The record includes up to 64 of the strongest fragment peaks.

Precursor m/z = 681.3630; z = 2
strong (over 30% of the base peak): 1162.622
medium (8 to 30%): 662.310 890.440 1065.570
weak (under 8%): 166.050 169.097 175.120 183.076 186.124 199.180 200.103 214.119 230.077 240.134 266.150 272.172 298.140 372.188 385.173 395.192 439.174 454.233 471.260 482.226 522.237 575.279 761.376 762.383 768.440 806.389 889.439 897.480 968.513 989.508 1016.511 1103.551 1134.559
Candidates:
#1 AQPPAESPIAQPR - confident, 99%
Mods: none
Theoretical neutral mass: 1360.7099 Da
Observed mass: 1360.711 Da
Order not shown by the fragments: A1-Q2, S7-Q11
Marked peaks: 175.12 y1, 272.17 y2, 768.44 y7, 897.48 y8, 968.51 y9, 1065.57 y10, 1162.62 y11, 200.10 b2, 183.08 b2-NH3, 169.10 PA internal, 266.15 PPA internal, 298.14 PAE internal, 385.17 PAES internal, 395.19 PPAE internal, 482.23 PPAES internal

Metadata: The analysed material came from Verticillium dahliae JR2. Experimental condition: strain: JR2; material: mycelium; medium: potato dextrose medium; time: 72 h growth; extract: GFP-Trap affinity pull-down. Proteolytic enzyme: trypsin. Mass spectrometer: Q Exactive HF. Where isotope peaks gave a fragment's charge, it was converted to its singly charged m/z.